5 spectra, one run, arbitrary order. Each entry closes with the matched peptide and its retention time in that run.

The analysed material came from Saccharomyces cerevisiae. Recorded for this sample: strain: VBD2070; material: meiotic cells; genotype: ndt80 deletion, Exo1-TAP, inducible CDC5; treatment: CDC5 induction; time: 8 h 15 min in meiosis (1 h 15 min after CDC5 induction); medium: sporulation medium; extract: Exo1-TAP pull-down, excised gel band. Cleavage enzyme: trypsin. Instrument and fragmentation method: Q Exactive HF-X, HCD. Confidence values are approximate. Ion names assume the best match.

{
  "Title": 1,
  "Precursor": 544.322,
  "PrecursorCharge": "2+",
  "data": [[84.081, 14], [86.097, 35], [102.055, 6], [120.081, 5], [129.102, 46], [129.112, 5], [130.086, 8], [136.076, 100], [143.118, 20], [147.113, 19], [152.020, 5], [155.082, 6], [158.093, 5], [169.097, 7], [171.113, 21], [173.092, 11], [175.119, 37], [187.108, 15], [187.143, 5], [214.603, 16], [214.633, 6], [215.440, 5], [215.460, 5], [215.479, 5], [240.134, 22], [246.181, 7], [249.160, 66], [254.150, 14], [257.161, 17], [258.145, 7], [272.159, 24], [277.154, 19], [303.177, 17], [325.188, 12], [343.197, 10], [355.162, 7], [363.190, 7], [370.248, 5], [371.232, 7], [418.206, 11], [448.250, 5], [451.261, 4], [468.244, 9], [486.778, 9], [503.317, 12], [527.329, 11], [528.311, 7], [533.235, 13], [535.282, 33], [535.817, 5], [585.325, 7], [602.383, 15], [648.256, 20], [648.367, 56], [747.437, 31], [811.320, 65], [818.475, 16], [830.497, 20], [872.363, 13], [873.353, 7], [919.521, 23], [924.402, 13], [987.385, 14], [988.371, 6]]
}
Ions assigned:
mz,ion
147.11,y_1
246.18,y_2
503.32,y_5
602.38,y_6
830.50,y_8
258.15,b_2
585.33,b_5
129.10,y_1-H2O
130.09,y_1-NH3
240.13,b_2-H2O
355.16,b_3-H2O
468.24,b_4-H2O
102.06,a_1
84.08,Imm-K-NH3
86.10,Imm-L/I
Best candidate: EKDIVSAVVK
Certainty: 99%
Alternative assignments: n/a
tR = 35.5 min

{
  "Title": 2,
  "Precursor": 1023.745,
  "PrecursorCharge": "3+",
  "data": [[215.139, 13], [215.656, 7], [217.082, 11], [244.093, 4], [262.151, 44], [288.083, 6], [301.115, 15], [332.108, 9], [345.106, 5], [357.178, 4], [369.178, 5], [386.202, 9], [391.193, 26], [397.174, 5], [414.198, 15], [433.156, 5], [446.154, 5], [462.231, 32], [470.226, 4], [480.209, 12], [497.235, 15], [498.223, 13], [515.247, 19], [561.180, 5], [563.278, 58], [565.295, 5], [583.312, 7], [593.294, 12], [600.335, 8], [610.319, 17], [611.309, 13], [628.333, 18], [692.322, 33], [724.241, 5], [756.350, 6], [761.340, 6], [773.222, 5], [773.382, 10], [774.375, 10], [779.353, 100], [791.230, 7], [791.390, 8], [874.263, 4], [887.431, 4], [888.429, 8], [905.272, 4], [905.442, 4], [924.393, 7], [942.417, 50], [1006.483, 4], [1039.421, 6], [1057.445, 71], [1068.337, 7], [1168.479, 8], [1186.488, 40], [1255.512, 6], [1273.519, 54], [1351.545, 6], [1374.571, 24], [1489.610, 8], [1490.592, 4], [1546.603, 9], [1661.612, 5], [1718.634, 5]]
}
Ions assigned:
mz,ion
262.15,y_2
391.19,y_3
462.23,y_4
563.28,y_5
692.32,y_6
779.35,y_7
942.42,y_8
1057.45,y_9
1186.49,y_10
1273.52,y_11
1374.57,y_12
1546.60,y_14
215.14,b_2
386.20,b_4
515.25,b_5
628.33,b_6
791.39,b_7
905.44,b_8
1006.48,b_9
761.34,y_7-H2O
1168.48,y_10-H2O
1255.51,y_11-H2O
369.18,b_4-NH3
497.24,b_5-H2O
498.22,b_5-NH3
610.32,b_6-H2O
611.31,b_6-NH3
773.38,b_7-H2O
774.38,b_7-NH3
887.43,b_8-H2O
600.34,a_6
217.08,internal TD
244.09,internal NE
288.08,internal DDG
301.12,internal GNE
332.11,internal TDD
345.11,internal DGDG
357.18,internal NEI
414.20,internal IGNE
433.16,internal DTSE
446.15,internal NTDD
Best candidate: TIGNEIYNTDDDGDGDTSEDYSETAESR
Certainty: 99%
Alternative assignments: n/a
tR = 57.7 min

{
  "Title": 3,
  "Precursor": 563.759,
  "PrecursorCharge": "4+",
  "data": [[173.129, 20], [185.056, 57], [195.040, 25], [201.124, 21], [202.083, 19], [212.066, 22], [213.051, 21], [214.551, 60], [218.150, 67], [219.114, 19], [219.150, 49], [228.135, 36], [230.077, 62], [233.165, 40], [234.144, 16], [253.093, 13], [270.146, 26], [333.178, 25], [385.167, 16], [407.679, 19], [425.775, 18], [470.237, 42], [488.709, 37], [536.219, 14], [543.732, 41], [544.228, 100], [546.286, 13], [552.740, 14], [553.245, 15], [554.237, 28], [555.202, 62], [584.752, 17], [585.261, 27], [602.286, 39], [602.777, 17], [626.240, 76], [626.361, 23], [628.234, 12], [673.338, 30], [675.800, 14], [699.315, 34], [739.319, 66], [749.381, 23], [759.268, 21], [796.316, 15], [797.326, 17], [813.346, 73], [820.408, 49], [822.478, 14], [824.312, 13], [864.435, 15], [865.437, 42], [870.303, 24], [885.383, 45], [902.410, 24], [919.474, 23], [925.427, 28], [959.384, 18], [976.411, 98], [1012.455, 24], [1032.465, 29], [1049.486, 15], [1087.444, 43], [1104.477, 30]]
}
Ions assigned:
mz,ion
218.15,y_2
333.18,y_3
470.24,y_4
585.26,y_5
699.32,y_6
813.35,y_7
976.41,y_8
488.71,y_8²⁺
1104.48,y_9
552.74,y_9²⁺
675.80,y_11²⁺
230.08,b_2
902.41,b_8
1049.49,b_9
201.12,y_2-NH3
796.32,y_7-NH3
959.38,y_8-NH3
1087.44,y_9-NH3
543.73,y_9-H2O²⁺
544.23,y_9-NH3²⁺
212.07,b_2-H2O
213.05,b_2-NH3
553.25,b_5-H2O
554.24,b_5-NH3
407.68,b_7-NH3²⁺
885.38,b_8-NH3
1032.47,b_9-NH3
202.08,a_2
219.11,internal AF
228.14,internal VQ
253.09,internal DH
Best candidate: DNANRPYAFVQYNNDHDAK
Certainty: 99%
Alternative assignments: n/a
tR = 39.3 min

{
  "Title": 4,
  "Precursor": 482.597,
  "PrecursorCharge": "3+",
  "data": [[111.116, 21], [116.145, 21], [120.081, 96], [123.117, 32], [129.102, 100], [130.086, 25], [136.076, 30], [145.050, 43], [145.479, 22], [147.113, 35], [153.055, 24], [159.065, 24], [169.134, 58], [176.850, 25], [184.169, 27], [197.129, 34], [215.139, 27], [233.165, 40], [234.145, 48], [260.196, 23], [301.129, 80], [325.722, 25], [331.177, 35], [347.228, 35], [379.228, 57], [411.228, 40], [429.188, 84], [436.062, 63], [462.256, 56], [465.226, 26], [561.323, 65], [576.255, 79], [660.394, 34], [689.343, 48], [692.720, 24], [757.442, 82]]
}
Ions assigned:
mz,ion
147.11,y_1
234.15,y_2
347.23,y_3
462.26,y_4
561.32,y_5
660.39,y_6
757.44,y_7
379.23,y_7²⁺
301.13,b_2
429.19,b_3
576.26,b_4
689.34,b_5
129.10,y_1-H2O
130.09,y_1-NH3
169.13,internal PV-CO
197.13,internal PV
120.08,Imm-F
136.08,Imm-Y
Best candidate: YHQFLPVVDLSK
Certainty: 99%
Alternative assignments: n/a
tR = 61.8 min

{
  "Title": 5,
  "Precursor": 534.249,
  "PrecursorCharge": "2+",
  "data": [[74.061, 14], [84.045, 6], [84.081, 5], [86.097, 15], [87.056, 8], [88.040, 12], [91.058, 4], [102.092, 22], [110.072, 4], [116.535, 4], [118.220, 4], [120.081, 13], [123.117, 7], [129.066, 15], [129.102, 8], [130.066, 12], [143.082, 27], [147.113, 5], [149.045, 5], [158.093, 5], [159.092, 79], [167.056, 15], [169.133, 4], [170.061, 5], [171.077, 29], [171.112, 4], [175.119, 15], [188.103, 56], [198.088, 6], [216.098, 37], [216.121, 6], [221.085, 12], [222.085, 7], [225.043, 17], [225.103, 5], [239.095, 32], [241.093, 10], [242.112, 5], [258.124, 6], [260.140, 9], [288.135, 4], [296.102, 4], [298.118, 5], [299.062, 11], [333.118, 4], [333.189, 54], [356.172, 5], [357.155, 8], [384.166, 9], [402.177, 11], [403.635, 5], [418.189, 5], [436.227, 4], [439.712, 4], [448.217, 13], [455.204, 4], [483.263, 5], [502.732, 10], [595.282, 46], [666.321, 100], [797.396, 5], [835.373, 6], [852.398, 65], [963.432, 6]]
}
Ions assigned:
mz,ion
175.12,y_1
333.19,y_3
448.22,y_4
595.28,y_5
666.32,y_6
852.40,y_7
216.10,b_2
402.18,b_3
158.09,y_1-NH3
835.37,y_7-NH3
418.19,y_7-NH3²⁺
198.09,b_2-H2O
384.17,b_3-H2O
455.20,b_4-H2O
87.06,a_1
188.10,a_2
258.12,internal WA
260.14,internal TW-CO
288.14,internal TW
74.06,Imm-T
88.04,Imm-D
120.08,Imm-F
159.09,Imm-W
Best candidate: NTWAFDGTR
Certainty: 99%
Alternative assignments: n/a
tR = 45.4 min